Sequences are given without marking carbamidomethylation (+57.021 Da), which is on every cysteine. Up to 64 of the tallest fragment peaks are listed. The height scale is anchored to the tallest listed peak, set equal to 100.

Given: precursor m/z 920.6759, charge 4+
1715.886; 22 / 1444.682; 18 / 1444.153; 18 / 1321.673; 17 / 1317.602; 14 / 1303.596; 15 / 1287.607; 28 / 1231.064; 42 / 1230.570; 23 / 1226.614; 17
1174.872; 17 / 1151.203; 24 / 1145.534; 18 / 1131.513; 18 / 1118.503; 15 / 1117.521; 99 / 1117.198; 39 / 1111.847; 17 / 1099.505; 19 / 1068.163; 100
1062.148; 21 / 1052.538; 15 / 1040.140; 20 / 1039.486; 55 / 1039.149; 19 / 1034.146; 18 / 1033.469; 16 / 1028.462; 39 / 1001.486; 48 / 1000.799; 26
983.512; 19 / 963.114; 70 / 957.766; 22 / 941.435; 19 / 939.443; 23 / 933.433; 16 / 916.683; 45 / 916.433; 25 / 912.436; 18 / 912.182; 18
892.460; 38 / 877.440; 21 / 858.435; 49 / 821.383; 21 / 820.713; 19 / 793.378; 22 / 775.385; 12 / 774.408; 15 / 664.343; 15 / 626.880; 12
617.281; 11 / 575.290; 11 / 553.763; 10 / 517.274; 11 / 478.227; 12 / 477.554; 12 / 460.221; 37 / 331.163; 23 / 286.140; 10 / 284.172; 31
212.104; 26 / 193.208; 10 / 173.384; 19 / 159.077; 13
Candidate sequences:
1) GTATFSDIANEISINHGYWLGDAFASGGSHGFDHK (0.90)
Chemical formula: C164H231N45O53 | Calculated monoisotopic mass: 3678.6764 Da | Error: -0.5 ppm | Explained intensity: 48% | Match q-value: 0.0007 | From protein: NAD-specific glutamate dehydrogenase (gdhB, A0A0D8FYP6) | Position in protein: 889-923 | Protein's organism: Ferrimicrobium acidiphilum | Order not fixed by the main ion series: G1-T2, A3-T4, N10-I12, S13-W19, L20-D22, A23-F24, G27-D33, H34-K35
Fragment ions:
ion	m/z
b2	159.077
b3-H2O	212.104
y2	284.172
internal-LGD	286.140
b4	331.163
b5-H2O	460.221
b5	478.227
b8	793.378
y23(3+)	820.713
prec-NH3(4+)	916.433
prec-NH3(4+) iso1	916.683
y26(3+)	939.443
y9	941.435
y27(3+)	963.114
y28(3+)	1000.799
y10	1028.462
y29(3+)	1039.149
b19(2+)	1039.486
y30(3+)	1068.163
y11	1099.505
y31(3+)	1117.198
y23(2+)	1230.570
y23(2+) iso1	1231.064
y13	1317.602
y27(2+)	1444.153
Further peaks fit a co-eluting peptide: GRPVASPSLAVSSTGEWALVPLAGGNSQVVEFSPTGR, 4+, precursor 920.98. Ions: y5 517.274, y6 664.343, y8 892.460, y17 1715.886

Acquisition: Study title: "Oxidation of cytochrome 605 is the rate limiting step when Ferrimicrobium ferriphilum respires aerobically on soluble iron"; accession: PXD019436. Species: Ferrimicrobium acidiphilum DSM 19497. Experimental condition: strain: DSM 19497; material: cells. The enzyme used for digestion was trypsin. Note that the data were acquired on Orbitrap Fusion with HCD fragmentation.